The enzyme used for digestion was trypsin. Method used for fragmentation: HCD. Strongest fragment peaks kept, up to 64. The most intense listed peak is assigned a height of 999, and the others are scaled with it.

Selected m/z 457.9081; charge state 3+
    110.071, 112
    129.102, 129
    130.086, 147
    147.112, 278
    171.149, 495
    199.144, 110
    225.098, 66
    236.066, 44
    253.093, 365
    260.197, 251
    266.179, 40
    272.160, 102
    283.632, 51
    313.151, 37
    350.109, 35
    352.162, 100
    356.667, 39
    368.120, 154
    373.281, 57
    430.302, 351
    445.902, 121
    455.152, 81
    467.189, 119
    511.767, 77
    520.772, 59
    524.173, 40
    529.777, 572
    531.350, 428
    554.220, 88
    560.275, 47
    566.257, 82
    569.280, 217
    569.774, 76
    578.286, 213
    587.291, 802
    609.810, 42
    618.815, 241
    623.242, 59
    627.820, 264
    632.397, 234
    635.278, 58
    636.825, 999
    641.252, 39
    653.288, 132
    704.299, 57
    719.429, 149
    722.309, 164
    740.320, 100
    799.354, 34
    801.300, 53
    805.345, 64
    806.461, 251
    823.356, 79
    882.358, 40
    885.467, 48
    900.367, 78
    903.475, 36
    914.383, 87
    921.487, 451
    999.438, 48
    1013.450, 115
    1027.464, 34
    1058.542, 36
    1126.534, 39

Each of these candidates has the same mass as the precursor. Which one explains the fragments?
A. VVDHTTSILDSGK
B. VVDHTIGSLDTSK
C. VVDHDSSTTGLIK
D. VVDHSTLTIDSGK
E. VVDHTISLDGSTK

VVDHDSSTTGLIK, candidate C.

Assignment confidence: secure
Annotated peaks: 110.071 (H immonium); 129.102 (y1-H2O); 130.086 (y1-NH3); 147.112 (y1); 171.149 (a2); 199.144 (b2); 225.098 (int DH-CO); 253.093 (int DH); 260.197 (y2); 266.179 (y5²⁺); 272.160 (int TGL); 283.632 (b5²⁺); 352.162 (int VDH); 368.120 (int DHD); 373.281 (y3); 430.302 (y4); 455.152 (int DHDS); 467.189 (int VDHD); 520.772 (y10-H2O²⁺); 529.777 (y10²⁺); 531.350 (y5); 566.257 (b5); 578.286 (y11-H2O²⁺); 587.291 (y11²⁺); 627.820 (y12-H2O²⁺); 632.397 (y6); 635.278 (b6-H2O); 636.825 (y12²⁺); 653.288 (b6); 719.429 (y7); 722.309 (b7-H2O); 740.320 (b7); 806.461 (y8); 823.356 (b8-H2O); 903.475 (y9-H2O); 921.487 (y9); 999.438 (b10); 1058.542 (y10)